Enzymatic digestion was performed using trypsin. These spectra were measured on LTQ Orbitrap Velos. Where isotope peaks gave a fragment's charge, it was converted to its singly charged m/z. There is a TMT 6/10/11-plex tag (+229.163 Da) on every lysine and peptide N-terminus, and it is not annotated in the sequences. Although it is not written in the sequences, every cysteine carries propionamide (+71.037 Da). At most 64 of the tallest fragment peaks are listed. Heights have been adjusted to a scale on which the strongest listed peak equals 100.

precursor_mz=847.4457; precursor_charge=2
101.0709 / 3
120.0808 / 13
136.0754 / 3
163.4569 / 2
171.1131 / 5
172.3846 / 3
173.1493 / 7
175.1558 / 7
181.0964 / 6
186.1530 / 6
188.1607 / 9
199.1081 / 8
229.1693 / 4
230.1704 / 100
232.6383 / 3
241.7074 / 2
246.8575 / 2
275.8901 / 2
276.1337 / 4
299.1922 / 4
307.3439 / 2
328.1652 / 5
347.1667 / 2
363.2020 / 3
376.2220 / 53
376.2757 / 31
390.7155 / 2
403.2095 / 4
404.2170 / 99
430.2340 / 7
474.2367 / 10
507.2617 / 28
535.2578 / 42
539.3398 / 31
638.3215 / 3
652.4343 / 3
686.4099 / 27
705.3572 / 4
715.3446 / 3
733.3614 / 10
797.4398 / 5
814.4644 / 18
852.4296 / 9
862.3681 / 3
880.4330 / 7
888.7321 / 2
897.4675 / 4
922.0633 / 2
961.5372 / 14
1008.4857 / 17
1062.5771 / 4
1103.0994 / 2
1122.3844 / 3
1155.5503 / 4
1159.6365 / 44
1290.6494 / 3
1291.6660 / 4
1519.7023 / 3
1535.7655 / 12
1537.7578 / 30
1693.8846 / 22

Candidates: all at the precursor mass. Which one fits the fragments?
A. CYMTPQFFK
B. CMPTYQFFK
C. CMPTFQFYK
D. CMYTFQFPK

Option C: CMPTFQFYK.

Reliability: 99%
Fragment matches: 101.0709 = immonium Q, 120.0808 = immonium F, 136.0754 = immonium Y, 171.1131 = internal-PT-CO, 181.0964 = internal-PT-H2O, 199.1081 = internal-PT, 230.1704 = whole tag, 276.1337 = internal-FQ, 376.2220 = a1, 376.2757 = y1, 404.2170 = b1, 474.2367 = internal-PTFQ, 507.2617 = a2, 535.2578 = b2, 539.3398 = y2, 686.4099 = y3, 715.3446 = b4-H2O, 733.3614 = b4, 797.4398 = y4-NH3, 814.4644 = y4, 852.4296 = a5, 880.4330 = b5, 961.5372 = y5, 1008.4857 = b6, 1062.5771 = y6, 1155.5503 = b7, 1159.6365 = y7, 1693.8846 = parent